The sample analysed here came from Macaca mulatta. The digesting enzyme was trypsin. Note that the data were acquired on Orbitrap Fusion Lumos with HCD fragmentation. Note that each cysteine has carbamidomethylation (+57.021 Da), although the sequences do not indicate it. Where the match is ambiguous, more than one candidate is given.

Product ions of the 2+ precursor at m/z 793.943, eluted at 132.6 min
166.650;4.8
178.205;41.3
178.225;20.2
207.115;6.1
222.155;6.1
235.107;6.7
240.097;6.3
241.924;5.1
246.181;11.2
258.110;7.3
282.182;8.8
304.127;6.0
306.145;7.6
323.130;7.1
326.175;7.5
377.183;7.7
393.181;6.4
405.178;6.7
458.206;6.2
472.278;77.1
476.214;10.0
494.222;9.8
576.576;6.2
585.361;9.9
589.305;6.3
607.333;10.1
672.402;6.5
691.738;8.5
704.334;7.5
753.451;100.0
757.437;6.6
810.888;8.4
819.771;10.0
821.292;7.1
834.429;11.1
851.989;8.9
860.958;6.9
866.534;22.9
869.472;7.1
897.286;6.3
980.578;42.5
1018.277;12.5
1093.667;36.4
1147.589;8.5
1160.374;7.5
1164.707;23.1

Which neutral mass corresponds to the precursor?
Multiplying (m/z − 1.00728) by 2 gives a neutral mass of 1585.871 Da.

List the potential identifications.
1. TSSFALNLPALPEVK, almost certain, 99%

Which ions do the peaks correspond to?
y2 (246.181), y4 (472.278), y5 (585.361), y7 (753.451), y8 (866.534), y9 (980.578), y10 (1093.667), y11 (1164.707), b5 (494.222), b8 (834.429), b3-H2O (258.110), b4-H2O (405.178), b5-H2O (476.214), b6-H2O (589.305), SF-CO internal (207.115), SF internal (235.107), LPA internal (282.182), SFA internal (306.145)